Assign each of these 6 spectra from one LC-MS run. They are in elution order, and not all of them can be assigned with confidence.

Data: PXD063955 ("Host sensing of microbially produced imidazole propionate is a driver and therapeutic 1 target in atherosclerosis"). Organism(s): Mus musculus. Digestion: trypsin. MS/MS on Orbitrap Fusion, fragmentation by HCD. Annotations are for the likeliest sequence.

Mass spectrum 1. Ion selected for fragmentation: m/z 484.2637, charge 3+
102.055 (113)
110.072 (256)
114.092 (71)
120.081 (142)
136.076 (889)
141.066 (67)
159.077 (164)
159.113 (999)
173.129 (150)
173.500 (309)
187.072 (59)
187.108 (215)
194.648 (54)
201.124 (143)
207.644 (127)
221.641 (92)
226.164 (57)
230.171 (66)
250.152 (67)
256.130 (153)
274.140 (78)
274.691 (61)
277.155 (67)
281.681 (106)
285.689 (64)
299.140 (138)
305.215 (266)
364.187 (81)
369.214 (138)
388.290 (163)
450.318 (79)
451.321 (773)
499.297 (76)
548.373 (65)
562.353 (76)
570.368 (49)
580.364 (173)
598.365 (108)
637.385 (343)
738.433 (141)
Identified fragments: 451.32 -> y1 +K[+304.2071] | 226.16 -> y1++ | 580.36 -> y2 +E | 637.39 -> y3 +G | 738.43 -> y4 +T | 187.11 -> b2 +SV | 274.14 -> b3 +S | 562.35 -> y2-H2O | 281.68 -> y2-H2O++ | 256.13 -> b3-H2O | 369.21 -> b4-H2O | 159.11 -> a2 | 141.07 -> int TG-H2O | 159.08 -> int TG | 173.13 -> int SL-CO | 187.07 -> int GE | 201.12 -> int SL | 277.16 -> int LY | 364.19 -> int SLY | 102.06 -> imm. E | 136.08 -> imm. Y | 305.22 -> whole tag
Leading candidate: SVSLYYTGEK[+304.2071] (99%)
Modifications: a TMTpro tag on K10
Taxon: Mus musculus
Observed mass: 1449.769 Da

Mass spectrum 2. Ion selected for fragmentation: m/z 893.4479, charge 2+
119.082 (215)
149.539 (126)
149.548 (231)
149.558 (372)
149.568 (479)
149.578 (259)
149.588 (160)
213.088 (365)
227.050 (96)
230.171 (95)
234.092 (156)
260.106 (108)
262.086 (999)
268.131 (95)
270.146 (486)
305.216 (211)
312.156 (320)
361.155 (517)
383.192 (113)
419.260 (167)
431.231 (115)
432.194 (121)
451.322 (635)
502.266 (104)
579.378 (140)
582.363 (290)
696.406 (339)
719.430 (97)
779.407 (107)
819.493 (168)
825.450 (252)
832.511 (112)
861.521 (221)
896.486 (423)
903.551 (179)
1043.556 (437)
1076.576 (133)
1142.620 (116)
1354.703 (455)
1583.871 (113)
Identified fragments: 451.32 -> y1 +K[+304.2071] | 582.36 -> y2 +M | 696.41 -> y3 +N | 825.45 -> y4 +E | 896.49 -> y5 +A | 1043.56 -> y6 +F | 1142.62 -> y7 +V | 1354.70 -> y9 +PD | 262.09 -> b2 +TC[+57.0215] | 361.16 -> b3 +V | 432.19 -> b4 +A | 234.09 -> a2 | 213.09 -> int PD | 260.11 -> int C[+57.0215]V | 312.16 -> int PDV | 383.19 -> int VAPD | 305.22 -> whole tag
Leading candidate: TC[+57.0215]VAPDVFAENMK[+304.2071] (99%)
Modifications: carbamidomethylation on C2 and a TMTpro tag on K13
Taxon: Mus musculus
Observed mass: 1784.881 Da

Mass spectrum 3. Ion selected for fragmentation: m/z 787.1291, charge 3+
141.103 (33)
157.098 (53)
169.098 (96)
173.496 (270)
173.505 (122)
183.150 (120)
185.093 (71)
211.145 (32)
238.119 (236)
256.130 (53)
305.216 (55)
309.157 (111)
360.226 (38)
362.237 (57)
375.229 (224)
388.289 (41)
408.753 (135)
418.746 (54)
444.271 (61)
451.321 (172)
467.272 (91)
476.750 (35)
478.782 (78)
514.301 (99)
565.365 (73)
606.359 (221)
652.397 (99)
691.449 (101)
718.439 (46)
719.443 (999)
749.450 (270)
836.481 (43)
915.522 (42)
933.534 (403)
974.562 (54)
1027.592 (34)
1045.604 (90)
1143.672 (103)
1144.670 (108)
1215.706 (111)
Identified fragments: 451.32 -> y1 +K[+304.2071] | 565.37 -> y2 +N | 652.40 -> y3 +S | 749.45 -> y4 +P | 375.23 -> y4++ | 836.48 -> y5 +S | 418.75 -> y5++ | 933.53 -> y6 +P | 467.27 -> y6++ | 1143.67 -> y8 +PI | 362.24 -> b1 +[+304.2071]-G | 606.36 -> b3 +PF | 719.44 -> b4 +L | 974.56 -> b7 +PAS | 1045.60 -> b8 +A | 1144.67 -> b9 +V | 1215.71 -> b10 +A | 915.52 -> y6-H2O | 1027.59 -> b8-H2O | 691.45 -> a4 | 141.10 -> int PA-CO | 157.10 -> int PS-CO | 169.10 -> int PA | 183.15 -> int LP-CO | 185.09 -> int PS | 211.15 -> int LP | 238.12 -> int PAS-H2O | 256.13 -> int PAS | 305.22 -> whole tag
Leading candidate: [+304.2071]-GPFLPASAVAPIPSPSNK[+304.2071] picked at isotope +1 (99%)
Modifications: a TMTpro tag on the N-terminus and a TMTpro tag on K18
Taxon: Mus musculus
Observed mass: 2358.365 Da (M+1 peak)

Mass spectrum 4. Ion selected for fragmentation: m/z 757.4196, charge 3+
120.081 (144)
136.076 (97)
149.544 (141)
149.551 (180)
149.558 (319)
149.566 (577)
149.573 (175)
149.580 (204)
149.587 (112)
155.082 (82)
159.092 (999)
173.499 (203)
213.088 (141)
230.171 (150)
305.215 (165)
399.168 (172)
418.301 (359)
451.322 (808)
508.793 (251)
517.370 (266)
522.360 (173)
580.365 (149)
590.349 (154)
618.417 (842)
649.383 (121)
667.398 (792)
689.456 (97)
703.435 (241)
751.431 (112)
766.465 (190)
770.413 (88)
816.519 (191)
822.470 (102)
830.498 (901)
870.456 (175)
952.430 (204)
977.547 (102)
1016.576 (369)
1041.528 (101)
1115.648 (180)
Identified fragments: 451.32 -> y1 +K[+304.2071] | 580.37 -> y2 +E | 667.40 -> y3 +S | 766.47 -> y4 +V | 1041.53 -> y6 +DC[+57.0215] | 418.30 -> b1 +[+304.2071]-I | 517.37 -> b2 +V | 618.42 -> b3 +T | 830.50 -> b5 +PD | 1016.58 -> b6 +W | 1115.65 -> b7 +V | 649.38 -> y3-H2O | 213.09 -> int PD | 399.17 -> int PDW | 159.09 -> imm. W | 305.22 -> whole tag
Leading candidate: [+304.2071]-IVTPDWVLDC[+57.0215]VSEK[+304.2071] picked at isotope +1 (99%)
Modifications: a TMTpro tag on the N-terminus, carbamidomethylation on C10 and a TMTpro tag on K14
Taxon: Mus musculus
Observed mass: 2269.237 Da (M+1 peak)

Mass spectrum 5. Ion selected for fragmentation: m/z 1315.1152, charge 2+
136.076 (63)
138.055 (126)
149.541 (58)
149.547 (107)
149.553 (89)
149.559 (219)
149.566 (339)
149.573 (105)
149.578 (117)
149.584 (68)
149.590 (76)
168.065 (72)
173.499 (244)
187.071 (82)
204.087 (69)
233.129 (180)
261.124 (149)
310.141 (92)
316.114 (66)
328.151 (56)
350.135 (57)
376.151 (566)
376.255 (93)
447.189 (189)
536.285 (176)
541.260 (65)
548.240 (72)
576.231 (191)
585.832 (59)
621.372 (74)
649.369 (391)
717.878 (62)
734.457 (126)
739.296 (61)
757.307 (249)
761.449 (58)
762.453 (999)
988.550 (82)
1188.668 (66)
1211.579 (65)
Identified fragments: 757.31 -> y6 | 376.26 -> b1 +[+304.2071]-A | 536.29 -> b2 +C[+57.0215] | 649.37 -> b3 +L | 762.45 -> b4 +L | 988.55 -> b6 +PE | 1188.67 -> b8 +TV | 739.30 -> y6-H2O | 621.37 -> a3 | 734.46 -> a4 | 310.14 -> int PET-H2O | 316.11 -> int DAE | 328.15 -> int PET | 350.14 -> int YDA | 376.15 -> int PYD | 447.19 -> int PYDA | 541.26 -> int PETVN | 576.23 -> int PYDAE | 136.08 -> imm. Y
Leading candidate: [+304.2071]-AC[+57.0215]LLPETVNM[+15.9949]EEYPYDAEY picked at isotope +2 (65%)
Observed mass: 2628.216 Da (M+2 peak)

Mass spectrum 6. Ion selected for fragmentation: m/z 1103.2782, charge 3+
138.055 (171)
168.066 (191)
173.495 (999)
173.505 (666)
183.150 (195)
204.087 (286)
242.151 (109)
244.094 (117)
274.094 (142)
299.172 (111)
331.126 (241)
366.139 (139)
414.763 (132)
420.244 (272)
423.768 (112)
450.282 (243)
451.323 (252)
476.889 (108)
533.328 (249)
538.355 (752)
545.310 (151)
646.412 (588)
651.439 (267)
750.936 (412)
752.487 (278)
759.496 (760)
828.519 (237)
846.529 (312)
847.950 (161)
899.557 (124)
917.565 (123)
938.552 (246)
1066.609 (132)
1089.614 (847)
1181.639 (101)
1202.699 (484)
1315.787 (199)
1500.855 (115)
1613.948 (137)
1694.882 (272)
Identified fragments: 451.32 -> y1 +K[+304.2071] | 533.33 -> b2 +[+304.2071]-LD | 646.41 -> b3 +I | 759.50 -> b4 +I | 846.53 -> b5 +S | 828.52 -> b5-H2O
Leading candidate: [+304.2071]-LDIISEDISELQK[+304.2071]N[+0.9840]QTTTM[+15.9949]AK[+304.2071] (30%); alternatively [+304.2071]-LDIISEDISELQK[+304.2071]NQTTTM[+15.9949]AK[+304.2071] picked at isotope +1 (30%); alternatively [+304.2071]-LDIISEDISELQ[+0.9840]K[+304.2071]NQTTTM[+15.9949]AK[+304.2071] (15%); alternatively [+304.2071]-LDIISEDISELQK[+304.2071]NQ[+0.9840]TTTM[+15.9949]AK[+304.2071] (10%)
A deamidated peptide is hard to tell from a heavier isotope of the unmodified one.
Taxon: Mus musculus
Observed mass: 3306.813 Da